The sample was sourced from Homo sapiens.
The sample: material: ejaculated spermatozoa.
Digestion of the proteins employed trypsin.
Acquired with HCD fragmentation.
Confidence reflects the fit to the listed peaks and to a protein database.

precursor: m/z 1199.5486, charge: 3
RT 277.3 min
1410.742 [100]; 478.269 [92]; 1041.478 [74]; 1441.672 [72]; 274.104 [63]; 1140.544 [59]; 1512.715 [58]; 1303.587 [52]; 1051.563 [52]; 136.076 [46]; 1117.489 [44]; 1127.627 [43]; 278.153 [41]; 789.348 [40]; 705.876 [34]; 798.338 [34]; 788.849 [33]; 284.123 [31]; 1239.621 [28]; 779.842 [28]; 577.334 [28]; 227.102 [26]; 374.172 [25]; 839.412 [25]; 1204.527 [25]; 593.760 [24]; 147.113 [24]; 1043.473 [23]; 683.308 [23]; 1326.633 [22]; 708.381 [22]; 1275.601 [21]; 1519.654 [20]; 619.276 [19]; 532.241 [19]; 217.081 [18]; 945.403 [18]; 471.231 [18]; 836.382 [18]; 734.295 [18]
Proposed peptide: GQERPDDFTASVSEGIMTYAN[Deamidated]SVVSDMMVSIMK
Confidence in the match: 99%
Alternative assignments: -
Modifications: deamidation on N21; Share of listed intensity explained: 73%; Backbone bonds with an ion: 21 of 32; From protein: A-kinase anchor protein 3 (AKAP3, O75969); Species: Homo sapiens; Residues whose order the peaks leave open: G1-R4, P5-D6, T9-A10, S13-E14, I16-Y19, S25-D26, S30-I31
Assigned peaks: 147.113 = y(1) | 278.153 = y(2) | 478.269 = y(4) | 577.334 = y(5) | 708.381 = y(6) | 839.412 = y(7) | 1041.478 = y(9) | 1140.544 = y(10) | 1239.621 = y(11) | 1326.633 = y(12) | 1441.672 = y(13) | 1512.715 = y(14) | 471.231 = b(4) | 683.308 = b(6) | 798.338 = b(7) | 945.403 = b(8) | 1117.489 = b(10) | 1204.527 = b(11) | 1303.587 = b(12) | 1519.654 = b(14) | 788.849 = b(15)(2+) | 593.760 = b(11)-18(2+) | 779.842 = b(15)-18(2+) | 836.382 = b(16)-18(2+) | 1275.601 = a(12) | 217.081 = internal SE | 274.104 = internal SEG | 136.076 = immonium Y | 789.348 = b(15)(2+) M+1